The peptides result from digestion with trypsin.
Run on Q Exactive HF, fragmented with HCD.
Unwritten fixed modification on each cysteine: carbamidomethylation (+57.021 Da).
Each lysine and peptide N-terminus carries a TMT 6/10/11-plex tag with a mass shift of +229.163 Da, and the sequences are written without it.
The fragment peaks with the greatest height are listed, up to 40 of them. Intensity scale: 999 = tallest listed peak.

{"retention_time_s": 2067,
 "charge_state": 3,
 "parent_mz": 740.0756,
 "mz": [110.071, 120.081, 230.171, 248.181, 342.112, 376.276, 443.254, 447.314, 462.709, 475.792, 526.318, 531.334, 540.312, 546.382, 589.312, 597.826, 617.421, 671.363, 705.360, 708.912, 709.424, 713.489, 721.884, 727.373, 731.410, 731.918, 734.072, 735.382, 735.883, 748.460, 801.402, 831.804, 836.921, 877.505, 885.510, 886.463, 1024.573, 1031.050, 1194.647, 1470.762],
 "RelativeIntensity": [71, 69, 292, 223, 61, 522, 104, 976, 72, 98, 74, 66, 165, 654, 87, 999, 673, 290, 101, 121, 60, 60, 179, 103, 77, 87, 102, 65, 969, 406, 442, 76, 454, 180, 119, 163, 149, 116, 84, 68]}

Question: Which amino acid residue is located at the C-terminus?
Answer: Residue: lysine (K).

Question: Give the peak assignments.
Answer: 110.07 = imm(H), 120.08 = imm(F), 230.17 = intact tag, 376.28 = y1, 447.31 = y2, 475.79 = b6(2+), 540.31 = b7(2+), 546.38 = y3, 589.31 = b8-NH3(2+), 597.83 = b8(2+), 617.42 = y4, 671.36 = b9(2+), 727.37 = b10-NH3(2+), 734.07 = parent-H2O(3+), 735.88 = b10(2+), 748.46 = y5, 801.40 = b11(2+), 836.92 = b12(2+), 877.51 = y6, 886.46 = b13(2+), 1024.57 = y7, 1194.65 = b8, 1470.76 = b10

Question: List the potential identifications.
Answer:
1) RVHVTQEDFEMAVAK [near certain, 99%]

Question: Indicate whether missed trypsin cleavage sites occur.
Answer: 1 altogether: after R1.

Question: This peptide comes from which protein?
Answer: 26S proteasome regulatory subunit 8 (Psmc5, P62198), residues 375 to 389.

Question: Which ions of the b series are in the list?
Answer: b6, b7, b8, b9, b10, b11, b12 and b13.